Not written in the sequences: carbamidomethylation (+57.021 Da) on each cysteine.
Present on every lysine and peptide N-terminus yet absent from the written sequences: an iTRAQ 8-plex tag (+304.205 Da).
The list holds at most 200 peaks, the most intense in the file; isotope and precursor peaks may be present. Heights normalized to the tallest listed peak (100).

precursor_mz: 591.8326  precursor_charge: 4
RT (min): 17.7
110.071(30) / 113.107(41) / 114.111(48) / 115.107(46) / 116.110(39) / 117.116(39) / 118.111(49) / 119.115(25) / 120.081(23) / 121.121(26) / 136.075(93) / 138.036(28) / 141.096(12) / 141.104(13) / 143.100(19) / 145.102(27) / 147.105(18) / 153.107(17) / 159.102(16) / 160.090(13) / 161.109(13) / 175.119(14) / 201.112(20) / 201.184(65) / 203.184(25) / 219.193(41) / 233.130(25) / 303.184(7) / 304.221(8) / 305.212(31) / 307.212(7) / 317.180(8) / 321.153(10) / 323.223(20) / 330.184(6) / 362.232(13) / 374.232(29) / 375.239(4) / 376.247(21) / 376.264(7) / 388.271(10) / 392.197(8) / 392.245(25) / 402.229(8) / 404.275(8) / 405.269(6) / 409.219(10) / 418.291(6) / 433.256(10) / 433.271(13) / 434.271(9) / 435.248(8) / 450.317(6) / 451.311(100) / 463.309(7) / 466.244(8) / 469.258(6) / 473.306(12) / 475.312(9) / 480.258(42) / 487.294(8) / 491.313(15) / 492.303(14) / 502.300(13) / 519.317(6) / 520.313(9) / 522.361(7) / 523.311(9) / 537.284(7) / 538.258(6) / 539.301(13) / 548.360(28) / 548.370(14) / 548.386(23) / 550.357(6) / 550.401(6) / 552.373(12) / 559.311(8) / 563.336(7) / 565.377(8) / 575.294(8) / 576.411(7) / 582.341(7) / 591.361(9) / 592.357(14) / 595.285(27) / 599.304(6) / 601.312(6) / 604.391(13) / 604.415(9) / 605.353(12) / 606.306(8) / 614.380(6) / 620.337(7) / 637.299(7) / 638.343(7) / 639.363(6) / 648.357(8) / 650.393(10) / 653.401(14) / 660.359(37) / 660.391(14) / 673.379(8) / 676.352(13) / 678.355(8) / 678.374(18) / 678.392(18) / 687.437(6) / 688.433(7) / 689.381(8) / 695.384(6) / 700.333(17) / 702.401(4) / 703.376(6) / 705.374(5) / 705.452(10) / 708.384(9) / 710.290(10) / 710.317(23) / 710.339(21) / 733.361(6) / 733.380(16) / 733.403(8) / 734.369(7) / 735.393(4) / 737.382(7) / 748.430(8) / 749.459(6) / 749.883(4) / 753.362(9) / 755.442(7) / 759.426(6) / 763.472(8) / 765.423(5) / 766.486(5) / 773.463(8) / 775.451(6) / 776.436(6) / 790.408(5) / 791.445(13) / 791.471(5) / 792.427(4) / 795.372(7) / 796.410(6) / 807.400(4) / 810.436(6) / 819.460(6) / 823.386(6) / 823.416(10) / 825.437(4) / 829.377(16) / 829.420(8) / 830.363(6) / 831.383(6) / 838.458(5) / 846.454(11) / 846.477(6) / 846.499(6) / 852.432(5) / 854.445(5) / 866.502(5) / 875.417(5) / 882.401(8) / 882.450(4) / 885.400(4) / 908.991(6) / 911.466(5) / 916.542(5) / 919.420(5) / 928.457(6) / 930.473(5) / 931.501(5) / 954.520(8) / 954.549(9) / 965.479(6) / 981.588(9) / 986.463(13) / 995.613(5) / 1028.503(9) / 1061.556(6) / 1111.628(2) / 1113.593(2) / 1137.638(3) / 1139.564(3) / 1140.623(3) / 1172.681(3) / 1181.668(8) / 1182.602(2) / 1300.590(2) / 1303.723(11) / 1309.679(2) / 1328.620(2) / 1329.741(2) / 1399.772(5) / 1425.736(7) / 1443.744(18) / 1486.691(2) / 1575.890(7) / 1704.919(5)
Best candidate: AFDDEEKPYLPK
Match probability: 0.99
Other contenders: none
Modified residues: only the fixed ones
Elemental formula: C88[13C]21H170N23[15N]3O31
Mass error: -5.4 ppm
Matched intensity: 25%
Bond coverage: 9 of 11
Fragment matches: 451.31 y1, 548.36 y2, 376.25 b1, 523.31 b2, 638.34 b3, 753.36 b4, 882.40 b5, 1443.74 b7, 852.43 b9^2+, 1425.74 b7-H2O, 136.08 imm Y, 113.11 tag reporter, 114.11 tag reporter, 115.11 tag reporter, 116.11 tag reporter, 117.12 tag reporter, 118.11 tag reporter, 119.12 tag reporter, 121.12 tag reporter

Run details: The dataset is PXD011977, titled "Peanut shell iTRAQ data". This one is from Arachis hypogaea. Recorded for this sample: run type: fraction series; material: shell; extract: high-pH reversed-phase peptide fraction; itraq channels: mixed treatment conditions. The digesting enzyme was trypsin. MS/MS acquired on TripleTOF 5600.